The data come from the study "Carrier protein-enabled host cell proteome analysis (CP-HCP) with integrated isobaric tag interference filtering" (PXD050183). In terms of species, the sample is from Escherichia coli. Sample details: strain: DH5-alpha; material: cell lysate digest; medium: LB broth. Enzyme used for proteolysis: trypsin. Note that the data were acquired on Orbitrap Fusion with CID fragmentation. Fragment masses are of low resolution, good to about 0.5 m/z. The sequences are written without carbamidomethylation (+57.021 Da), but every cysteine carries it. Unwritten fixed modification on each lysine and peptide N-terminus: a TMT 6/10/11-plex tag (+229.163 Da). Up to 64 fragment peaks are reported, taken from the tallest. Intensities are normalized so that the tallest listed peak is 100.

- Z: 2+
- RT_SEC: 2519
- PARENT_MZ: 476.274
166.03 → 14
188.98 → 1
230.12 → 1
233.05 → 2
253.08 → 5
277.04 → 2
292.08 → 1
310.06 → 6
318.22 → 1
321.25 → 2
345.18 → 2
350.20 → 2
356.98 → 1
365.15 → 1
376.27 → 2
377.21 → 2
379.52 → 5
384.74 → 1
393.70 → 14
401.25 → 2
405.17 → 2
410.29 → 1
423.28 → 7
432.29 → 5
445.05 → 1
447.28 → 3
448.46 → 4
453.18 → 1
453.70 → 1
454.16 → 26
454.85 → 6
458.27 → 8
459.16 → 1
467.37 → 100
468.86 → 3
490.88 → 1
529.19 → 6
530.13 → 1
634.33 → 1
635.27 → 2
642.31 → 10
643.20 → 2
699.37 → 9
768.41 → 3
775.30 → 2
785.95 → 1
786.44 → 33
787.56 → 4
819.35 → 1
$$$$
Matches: {"AVEIGSF": "95%"}
Modified residues: only the fixed ones; Calculated mass: 950.5276 Da; Bond coverage: 4 of 6; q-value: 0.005; From protein: Tryptophanase (tnaA, Q8XB34); Organism: Escherichia coli; Neutral mass: 950.533 Da; Order not fixed by the main ion series: A1-E3
Annotated peaks: 166.03 -> y1, 253.08 -> y2, 310.06 -> y3, 405.17 -> y4-H2O, 423.28 -> y4, 467.37 -> parent-H2O++, 529.19 -> b3, 530.13 -> b3 M+1, 642.31 -> b4, 643.20 -> b4 M+1, 699.37 -> b5, 768.41 -> b6-H2O, 786.44 -> b6, 787.56 -> b6 M+1